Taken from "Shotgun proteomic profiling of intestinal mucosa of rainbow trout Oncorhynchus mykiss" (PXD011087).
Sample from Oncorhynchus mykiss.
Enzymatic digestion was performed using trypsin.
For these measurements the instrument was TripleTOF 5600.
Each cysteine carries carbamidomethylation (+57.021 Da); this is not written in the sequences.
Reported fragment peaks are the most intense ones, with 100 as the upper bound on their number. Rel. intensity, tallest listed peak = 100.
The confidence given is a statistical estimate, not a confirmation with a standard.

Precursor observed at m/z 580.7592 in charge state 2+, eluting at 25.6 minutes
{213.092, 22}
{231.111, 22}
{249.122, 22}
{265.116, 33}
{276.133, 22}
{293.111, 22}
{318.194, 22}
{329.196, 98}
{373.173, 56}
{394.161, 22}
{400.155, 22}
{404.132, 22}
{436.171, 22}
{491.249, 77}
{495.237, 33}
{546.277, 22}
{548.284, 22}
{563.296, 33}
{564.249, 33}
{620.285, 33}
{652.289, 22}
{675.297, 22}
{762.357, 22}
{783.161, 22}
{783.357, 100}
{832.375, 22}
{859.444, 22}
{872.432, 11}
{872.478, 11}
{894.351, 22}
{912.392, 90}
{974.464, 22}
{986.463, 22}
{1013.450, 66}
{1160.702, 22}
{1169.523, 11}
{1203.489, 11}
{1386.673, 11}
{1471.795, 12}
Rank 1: FTEYETQDK
Confidence in the match: 99%
Modifications: none; Molecular formula: C51H73N11O20; Monoisotopic mass: 1159.5033 Da; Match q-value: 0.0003; Observed mass: 1159.504 Da
Explained peaks:
| m/z | ion |
|---|---|
| 231.11 | b2-H2O |
| 249.12 | b2 |
| 373.17 | y3-NH3 |
| 394.16 | int. TEY |
| 491.25 | y4 |
| 620.29 | y5 |
| 783.36 | y6 |
| 912.39 | y7 |
| 1013.45 | y8 |